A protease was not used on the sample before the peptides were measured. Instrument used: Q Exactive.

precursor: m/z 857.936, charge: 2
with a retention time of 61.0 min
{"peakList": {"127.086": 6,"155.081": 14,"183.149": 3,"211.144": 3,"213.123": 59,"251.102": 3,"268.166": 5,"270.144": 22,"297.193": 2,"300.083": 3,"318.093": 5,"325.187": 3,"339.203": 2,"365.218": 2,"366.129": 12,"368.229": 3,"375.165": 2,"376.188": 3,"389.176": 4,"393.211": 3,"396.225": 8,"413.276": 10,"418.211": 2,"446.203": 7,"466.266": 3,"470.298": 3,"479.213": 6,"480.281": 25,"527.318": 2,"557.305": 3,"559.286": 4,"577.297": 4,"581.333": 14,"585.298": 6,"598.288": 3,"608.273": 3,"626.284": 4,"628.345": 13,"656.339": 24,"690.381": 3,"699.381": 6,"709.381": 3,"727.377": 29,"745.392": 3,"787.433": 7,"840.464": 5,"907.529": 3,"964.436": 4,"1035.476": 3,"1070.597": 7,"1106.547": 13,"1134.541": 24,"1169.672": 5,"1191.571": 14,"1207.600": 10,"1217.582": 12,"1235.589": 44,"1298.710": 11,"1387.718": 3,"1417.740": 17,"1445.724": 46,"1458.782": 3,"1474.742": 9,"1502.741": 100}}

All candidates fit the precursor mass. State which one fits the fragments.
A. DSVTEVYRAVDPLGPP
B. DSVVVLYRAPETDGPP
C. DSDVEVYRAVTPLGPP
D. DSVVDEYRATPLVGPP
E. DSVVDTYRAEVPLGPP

Answer: C

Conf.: almost certain, 99%
Fragment annotation: y2 = 213.123, y3 = 270.144, y5 = 480.281, y6 = 581.333, y9 = 907.529, y10 = 1070.597, y11 = 1169.672, y12 = 1298.710, b3 = 318.093, b8 = 964.436, b9 = 1035.476, b10 = 1134.541, b11 = 1235.589, b13 = 1445.724, b14 = 1502.741, y4-H2O = 365.218, y13-H2O(2+) = 690.381, b3-H2O = 300.083, b11-H2O = 1217.582, a10 = 1106.547, a11 = 1207.600, a14 = 1474.742, internal GP-CO = 127.086, internal GP = 155.081, internal PL-CO = 183.149, internal PL = 211.144, internal PLG = 268.166